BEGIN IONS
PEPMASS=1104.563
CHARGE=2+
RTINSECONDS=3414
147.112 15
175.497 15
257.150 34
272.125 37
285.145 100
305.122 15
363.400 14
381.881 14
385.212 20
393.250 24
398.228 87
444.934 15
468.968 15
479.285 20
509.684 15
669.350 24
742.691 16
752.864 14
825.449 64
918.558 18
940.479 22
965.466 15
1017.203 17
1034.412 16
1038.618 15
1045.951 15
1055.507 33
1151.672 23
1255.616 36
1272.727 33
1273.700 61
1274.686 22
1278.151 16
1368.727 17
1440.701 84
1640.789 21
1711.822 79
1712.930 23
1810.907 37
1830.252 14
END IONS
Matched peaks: y1 +K = 147.112, y3 +FV = 393.250, y8 = 940.479, y9 +D = 1055.507, y11 +TV = 1255.616, y13 +GQ = 1440.701, y16 +GDV = 1711.822, y17 +V = 1810.907, b2 +[Acetyl]-EI = 285.145, b3 +L = 398.228, b6 +VGD = 669.350, b4-H2O = 479.285, a2 = 257.150, internal-VGD = 272.125
Proposed peptide: [Acetyl]-EILVGDVGQTVDDPYATFVK (secure, 99%)
Elemental formula: C100H154N22O34
Monoisotopic mass: 2207.0998 Da
From protein: Cofilin-1 (CFL1, P23528)

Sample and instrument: Species of origin: Homo sapiens. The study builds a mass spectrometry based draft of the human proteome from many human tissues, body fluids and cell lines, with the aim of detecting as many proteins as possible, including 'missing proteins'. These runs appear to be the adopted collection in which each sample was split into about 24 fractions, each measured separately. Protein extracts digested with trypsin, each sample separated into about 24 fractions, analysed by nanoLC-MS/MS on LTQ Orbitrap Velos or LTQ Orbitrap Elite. Digestion enzyme: trypsin. Frag. method: HCD.